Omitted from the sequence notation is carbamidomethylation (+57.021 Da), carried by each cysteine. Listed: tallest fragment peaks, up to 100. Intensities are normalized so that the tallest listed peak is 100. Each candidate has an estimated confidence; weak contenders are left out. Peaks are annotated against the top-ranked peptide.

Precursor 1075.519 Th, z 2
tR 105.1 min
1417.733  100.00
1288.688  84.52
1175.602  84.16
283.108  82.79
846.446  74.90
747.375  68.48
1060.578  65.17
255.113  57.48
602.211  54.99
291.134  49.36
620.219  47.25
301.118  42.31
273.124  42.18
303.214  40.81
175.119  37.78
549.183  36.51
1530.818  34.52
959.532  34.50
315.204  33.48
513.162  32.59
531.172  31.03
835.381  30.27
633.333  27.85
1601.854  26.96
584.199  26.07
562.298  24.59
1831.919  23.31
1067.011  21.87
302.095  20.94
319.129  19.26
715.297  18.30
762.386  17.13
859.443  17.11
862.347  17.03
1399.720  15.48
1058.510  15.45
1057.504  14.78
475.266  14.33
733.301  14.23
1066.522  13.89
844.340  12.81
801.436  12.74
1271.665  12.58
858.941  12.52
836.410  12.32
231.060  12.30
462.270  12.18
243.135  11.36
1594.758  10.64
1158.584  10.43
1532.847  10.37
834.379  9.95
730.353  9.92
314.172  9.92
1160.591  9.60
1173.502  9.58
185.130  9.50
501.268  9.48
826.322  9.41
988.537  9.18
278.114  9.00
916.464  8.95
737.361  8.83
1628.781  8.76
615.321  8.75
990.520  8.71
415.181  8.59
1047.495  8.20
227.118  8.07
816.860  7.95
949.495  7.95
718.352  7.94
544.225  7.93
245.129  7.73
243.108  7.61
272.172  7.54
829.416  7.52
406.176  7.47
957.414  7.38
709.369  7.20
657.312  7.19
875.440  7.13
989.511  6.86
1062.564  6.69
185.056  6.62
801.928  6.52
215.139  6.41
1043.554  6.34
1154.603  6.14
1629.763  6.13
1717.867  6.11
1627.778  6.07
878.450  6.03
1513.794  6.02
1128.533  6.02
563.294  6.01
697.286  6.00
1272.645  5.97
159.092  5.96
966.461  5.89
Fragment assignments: no assignments
Best match: no peptide assigned
Observed mass: 2149.023 Da

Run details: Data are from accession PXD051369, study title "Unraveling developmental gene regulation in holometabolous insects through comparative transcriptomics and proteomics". In terms of species, the sample is from Bombyx mori. Sample details: material: whole animal; time: egg, freshly laid (white); stage: egg. The proteins were cleaved with trypsin. Acquisition: HCD on Orbitrap Exploris 480.